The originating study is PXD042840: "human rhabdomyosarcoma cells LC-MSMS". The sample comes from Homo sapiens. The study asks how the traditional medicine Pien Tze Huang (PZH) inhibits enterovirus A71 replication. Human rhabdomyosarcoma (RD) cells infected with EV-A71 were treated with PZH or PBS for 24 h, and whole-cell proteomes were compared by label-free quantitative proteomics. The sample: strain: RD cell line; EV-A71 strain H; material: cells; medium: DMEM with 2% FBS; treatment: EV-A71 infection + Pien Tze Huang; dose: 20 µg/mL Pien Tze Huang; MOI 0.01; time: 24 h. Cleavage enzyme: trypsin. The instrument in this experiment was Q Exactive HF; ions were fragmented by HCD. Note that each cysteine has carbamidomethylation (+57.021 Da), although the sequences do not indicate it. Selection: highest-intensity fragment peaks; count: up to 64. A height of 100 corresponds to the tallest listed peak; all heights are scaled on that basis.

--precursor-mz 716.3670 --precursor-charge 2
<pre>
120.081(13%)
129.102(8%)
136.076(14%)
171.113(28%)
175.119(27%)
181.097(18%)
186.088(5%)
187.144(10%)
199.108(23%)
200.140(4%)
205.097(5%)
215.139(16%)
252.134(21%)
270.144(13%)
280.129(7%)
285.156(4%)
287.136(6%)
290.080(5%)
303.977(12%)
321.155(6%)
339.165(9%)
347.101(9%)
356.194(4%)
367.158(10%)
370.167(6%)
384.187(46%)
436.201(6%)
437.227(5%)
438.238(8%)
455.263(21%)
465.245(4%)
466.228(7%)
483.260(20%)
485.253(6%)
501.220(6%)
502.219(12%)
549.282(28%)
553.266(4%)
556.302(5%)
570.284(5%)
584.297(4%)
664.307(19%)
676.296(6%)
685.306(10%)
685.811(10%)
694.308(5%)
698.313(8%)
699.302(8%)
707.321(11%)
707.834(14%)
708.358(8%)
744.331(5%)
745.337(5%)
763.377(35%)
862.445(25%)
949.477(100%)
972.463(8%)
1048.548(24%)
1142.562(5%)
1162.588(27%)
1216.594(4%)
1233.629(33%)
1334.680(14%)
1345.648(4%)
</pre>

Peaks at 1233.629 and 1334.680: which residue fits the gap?
The residue mass of threonine (T) is 101.048, which matches the gap of 101.051.

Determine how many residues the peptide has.
13 residues in total.

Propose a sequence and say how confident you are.
PTANVSVVDLTCR (firm)

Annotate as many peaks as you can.
a2 = 171.113, y1 = 175.119, b2-H2O = 181.097, int. AN = 186.088, int. LT-CO = 187.144, b2 = 199.108, int. LT = 215.139, b3-H2O = 252.134, b3 = 270.144, int. ANV = 285.156, int. TAN = 287.136, a4 = 356.194, b4-NH3 = 367.158, b4 = 384.187, y3 = 436.201, a5 = 455.263, b5-H2O = 465.245, b5-NH3 = 466.228, b5 = 483.260, y4 = 549.282, b6-NH3 = 553.266, b6 = 570.284, y5 = 664.307, y6 = 763.377, y7 = 862.445, y8 = 949.477, y9 = 1048.548, y10 = 1162.588, y11-NH3 = 1216.594, y11 = 1233.629, y12 = 1334.680

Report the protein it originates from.
Glyceraldehyde-3-phosphate dehydrogenase (GAPDH, P04406), residues 236 to 248.